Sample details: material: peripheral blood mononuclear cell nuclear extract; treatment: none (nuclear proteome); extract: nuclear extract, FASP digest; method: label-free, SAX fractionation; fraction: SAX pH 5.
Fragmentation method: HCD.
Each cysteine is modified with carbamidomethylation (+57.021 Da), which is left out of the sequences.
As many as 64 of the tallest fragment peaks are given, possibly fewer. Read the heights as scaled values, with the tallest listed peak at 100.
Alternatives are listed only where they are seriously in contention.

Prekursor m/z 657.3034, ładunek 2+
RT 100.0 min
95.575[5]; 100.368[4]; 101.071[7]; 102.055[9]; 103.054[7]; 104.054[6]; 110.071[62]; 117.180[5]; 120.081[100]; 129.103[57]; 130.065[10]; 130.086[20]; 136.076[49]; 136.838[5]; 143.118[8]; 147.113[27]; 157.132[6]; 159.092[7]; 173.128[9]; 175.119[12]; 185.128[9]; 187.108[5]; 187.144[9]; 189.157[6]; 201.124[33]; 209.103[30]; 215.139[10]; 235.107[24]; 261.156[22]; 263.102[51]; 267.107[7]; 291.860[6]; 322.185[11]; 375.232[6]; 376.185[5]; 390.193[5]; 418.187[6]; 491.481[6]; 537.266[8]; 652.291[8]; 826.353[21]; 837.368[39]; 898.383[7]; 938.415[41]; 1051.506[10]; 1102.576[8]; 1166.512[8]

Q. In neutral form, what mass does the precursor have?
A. The m/z less the proton mass (1.00728), all multiplied by 2, is 1312.592 Da.

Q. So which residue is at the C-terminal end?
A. The residue is lysine (K).

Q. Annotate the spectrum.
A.
101.071,imm(Q)
102.055,imm(E)
120.081,imm(F)
129.103,y1-H2O
130.086,y1-NH3
147.113,y1
187.144,int IT-CO
215.139,int IT
235.107,a2
261.156,y2
263.102,b2
376.185,b3
390.193,y3
537.266,y4
652.291,y5
837.368,y7
938.415,y8
1051.506,y9
1166.512,y10

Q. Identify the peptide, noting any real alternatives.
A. FDITGQDFENK (prob. 0.99)

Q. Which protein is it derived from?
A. Probable helicase senataxin (SETX, Q7Z333), residues 99 to 109.